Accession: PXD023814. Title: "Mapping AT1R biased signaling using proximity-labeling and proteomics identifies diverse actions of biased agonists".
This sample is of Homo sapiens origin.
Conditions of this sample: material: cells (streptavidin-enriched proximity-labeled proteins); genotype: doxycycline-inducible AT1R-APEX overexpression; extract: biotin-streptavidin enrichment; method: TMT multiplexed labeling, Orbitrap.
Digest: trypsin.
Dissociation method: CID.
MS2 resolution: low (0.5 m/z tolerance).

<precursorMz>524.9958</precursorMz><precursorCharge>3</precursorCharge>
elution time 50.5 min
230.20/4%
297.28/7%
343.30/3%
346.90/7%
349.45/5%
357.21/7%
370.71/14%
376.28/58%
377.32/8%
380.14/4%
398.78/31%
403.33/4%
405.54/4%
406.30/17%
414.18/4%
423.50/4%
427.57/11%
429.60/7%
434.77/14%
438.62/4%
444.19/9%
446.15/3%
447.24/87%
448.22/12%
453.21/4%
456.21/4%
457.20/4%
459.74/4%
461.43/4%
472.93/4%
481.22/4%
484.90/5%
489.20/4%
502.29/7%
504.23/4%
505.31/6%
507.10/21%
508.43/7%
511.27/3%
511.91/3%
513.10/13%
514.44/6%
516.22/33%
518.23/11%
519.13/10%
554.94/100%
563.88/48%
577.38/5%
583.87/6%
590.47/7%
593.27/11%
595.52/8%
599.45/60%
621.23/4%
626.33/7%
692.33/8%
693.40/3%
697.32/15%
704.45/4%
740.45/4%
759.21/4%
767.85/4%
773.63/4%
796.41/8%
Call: (tmt)-IVAIAVGDSAAK(tmt)
Confidence in the match: 0.99
Mods: a TMT 6/10/11-plex tag on the N-terminus and a TMT 6/10/11-plex tag on K12
Chemical formula: C65[13C]8H127N15[15N]2O20
Monoisotopic mass: 1571.9652 Da
Precursor error: +0.2 ppm
Matched intensity: 60%
Cleavages seen: 8 of 11
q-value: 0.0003
Protein: Cell surface hyaluronidase CEMIP2 (CEMIP2, Q9UHN6)
Precursor neutral mass: 1571.966 Da
Residues whose order the peaks leave open: I1-A3, D8-S9
Identified fragments:
- 376.28: y1
- 447.24: y2
- 518.23: y3
- 438.62: y7 2+
- 513.10: b3
- 626.33: b4
- 697.32: b5
- 796.41: b6
- 398.78: b6 2+
- 427.57: b7 2+
- 563.88: b10 2+
- 599.45: b11 2+
- 554.94: b10-H2O 2+
- 414.18: a2
- 377.32: y1 isotope
- 448.22: y2 isotope